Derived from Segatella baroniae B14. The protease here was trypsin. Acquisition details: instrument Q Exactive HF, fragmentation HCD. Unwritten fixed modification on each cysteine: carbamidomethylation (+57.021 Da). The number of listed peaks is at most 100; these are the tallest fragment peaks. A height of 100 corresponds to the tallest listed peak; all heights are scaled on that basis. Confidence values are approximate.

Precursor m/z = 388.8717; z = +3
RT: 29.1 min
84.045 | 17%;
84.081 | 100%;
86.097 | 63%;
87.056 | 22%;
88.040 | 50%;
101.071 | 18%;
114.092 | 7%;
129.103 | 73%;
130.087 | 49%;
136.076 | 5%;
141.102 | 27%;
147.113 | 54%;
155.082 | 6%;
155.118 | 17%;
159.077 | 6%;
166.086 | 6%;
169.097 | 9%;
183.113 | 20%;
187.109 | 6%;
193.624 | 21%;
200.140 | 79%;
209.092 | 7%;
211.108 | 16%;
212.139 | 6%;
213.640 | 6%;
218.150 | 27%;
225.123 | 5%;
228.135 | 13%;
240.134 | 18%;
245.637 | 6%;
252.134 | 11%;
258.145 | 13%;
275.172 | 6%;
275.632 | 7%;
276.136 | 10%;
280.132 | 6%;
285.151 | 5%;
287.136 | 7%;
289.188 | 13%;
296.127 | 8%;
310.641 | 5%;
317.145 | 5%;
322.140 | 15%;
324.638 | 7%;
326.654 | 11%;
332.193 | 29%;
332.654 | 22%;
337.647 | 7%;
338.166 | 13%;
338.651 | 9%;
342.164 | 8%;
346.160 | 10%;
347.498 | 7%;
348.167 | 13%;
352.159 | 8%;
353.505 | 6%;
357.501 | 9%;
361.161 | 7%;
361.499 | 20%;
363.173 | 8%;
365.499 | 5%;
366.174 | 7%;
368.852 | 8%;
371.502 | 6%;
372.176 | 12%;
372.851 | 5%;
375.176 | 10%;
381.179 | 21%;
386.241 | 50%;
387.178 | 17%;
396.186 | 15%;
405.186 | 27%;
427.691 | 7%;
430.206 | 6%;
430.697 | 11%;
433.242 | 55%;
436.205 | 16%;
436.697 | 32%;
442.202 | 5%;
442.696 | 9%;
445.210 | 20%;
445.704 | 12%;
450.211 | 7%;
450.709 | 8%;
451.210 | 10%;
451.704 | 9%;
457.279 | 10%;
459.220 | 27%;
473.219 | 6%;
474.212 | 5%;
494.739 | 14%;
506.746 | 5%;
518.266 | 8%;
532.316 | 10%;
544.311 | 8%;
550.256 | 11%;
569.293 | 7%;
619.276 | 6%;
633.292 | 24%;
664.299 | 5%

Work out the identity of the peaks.
147.113 is y1, 275.172 is y2, 332.193 is y3, 433.242 is y4, 532.316 is y5, 276.136 is b2, 405.186 is b3, 518.266 is b4, 633.292 is b5, 317.145 is b5^2+, 129.103 is y1-18, 130.087 is y1-17, 258.145 is y2-17, 212.139 is b2-64, 569.293 is b5-64, 287.136 is int(TGQ), 84.045 is imm E-18, 84.081 is imm K-17, 86.097 is imm L/I, 88.040 is imm D, 101.071 is imm Q

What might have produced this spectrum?
* M[Oxidation]KEIDVTGQK [0.90]